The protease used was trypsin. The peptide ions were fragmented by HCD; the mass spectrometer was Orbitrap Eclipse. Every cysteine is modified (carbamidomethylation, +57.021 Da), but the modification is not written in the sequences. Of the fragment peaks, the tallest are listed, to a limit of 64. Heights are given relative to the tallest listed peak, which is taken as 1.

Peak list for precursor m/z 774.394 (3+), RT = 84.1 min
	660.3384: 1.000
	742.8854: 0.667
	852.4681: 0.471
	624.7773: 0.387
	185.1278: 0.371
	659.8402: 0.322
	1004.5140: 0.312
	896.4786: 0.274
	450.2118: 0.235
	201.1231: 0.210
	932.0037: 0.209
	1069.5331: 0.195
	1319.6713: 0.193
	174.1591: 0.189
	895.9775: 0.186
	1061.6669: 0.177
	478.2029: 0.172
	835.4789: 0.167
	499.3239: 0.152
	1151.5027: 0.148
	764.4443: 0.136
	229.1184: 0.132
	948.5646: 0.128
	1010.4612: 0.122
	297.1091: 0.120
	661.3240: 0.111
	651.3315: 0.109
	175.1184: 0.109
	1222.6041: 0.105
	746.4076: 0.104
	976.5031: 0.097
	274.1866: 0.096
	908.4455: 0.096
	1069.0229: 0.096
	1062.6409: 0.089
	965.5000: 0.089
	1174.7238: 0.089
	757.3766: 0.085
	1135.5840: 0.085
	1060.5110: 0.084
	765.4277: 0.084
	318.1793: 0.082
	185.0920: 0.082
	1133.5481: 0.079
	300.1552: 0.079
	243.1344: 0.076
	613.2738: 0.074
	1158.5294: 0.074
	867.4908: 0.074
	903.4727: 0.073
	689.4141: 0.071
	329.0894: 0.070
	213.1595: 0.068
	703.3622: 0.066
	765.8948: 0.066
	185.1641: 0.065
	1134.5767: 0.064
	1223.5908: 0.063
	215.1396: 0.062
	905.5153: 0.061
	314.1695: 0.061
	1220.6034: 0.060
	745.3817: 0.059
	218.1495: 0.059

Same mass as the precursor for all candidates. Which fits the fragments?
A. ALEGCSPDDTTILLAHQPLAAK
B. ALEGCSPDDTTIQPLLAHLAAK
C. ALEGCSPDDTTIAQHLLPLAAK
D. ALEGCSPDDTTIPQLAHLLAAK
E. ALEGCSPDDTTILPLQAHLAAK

Answer: A
Totals of matched b and y ions: 13 for A, 9 for B, 10 for C, 9 for D and 10 for E.

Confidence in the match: 0.99
What each peak is: 185.1278 b2 | 201.1231 y2-NH3 | 218.1495 y2 | 300.1552 LEG internal | 314.1695 b3 | 499.3239 y5 | 764.4443 y7 | 835.4789 y8 | 852.4681 y16 2+ | 895.9775 y17 2+ | 896.4786 y17 2+ 13C | 948.5646 y9 | 1004.5140 y19 2+ | 1060.5110 y20-NH3 2+ | 1061.6669 y10 | 1069.0229 y20 2+ | 1069.5331 y20 2+ 13C | 1174.7238 y11